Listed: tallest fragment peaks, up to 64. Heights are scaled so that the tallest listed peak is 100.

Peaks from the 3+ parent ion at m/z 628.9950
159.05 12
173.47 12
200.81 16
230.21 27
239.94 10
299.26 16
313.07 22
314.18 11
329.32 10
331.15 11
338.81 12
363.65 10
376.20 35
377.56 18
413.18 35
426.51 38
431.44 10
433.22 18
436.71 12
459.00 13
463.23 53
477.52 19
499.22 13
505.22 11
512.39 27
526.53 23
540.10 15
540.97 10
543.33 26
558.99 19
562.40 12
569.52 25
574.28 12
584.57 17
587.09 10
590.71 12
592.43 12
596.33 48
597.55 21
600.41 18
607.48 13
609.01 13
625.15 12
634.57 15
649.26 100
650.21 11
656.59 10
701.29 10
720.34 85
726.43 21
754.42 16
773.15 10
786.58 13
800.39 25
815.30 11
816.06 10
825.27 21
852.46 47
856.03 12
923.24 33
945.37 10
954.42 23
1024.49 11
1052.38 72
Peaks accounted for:
  376.20 y1 +K[TMT6plex]
  463.23 y2 +S
  592.43 y3 +E
  649.26 y4 +G
  720.34 y5 +A
  852.46 b5
  923.24 b6 +A
  1052.38 b7 +E
  754.42 b5-98
  413.18 b6-98^2+
  954.42 b7-98
  574.28 y3-18 or b8-18^2+
  596.33 precursor-98^3+
  650.21 y4 iso1
Leading candidate: [TMT6plex]-QAT[Phospho]LEAEIAGESK[TMT6plex]
How sure: 99%
PTMs: a TMT 6/10/11-plex tag on the N-terminus, phosphorylation on T3 and a TMT 6/10/11-plex tag on K13
Elemental formula: C72[13C]8H136N17[15N]2O30P
Theoretical neutral mass: 1883.9647 Da
Precursor mass error: -0.8 ppm
Source protein: Valine--tRNA ligase, mitochondrial (VARS2, Q5ST30)
Location: 55-67
Taxon: Homo sapiens
Measured neutral mass: 1883.963 Da

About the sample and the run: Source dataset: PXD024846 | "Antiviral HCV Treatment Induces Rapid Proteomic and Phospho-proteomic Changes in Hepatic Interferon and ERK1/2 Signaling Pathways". Source species: Homo sapiens. The sample: material: liver biopsy; clinical group: chronic hepatitis C virus infection; treatment: before and after direct-acting antiviral therapy mixed in TMT plex. The mass spectrometer used for acquisition was Orbitrap Fusion. Fragment m/z values are accurate only to about 0.5.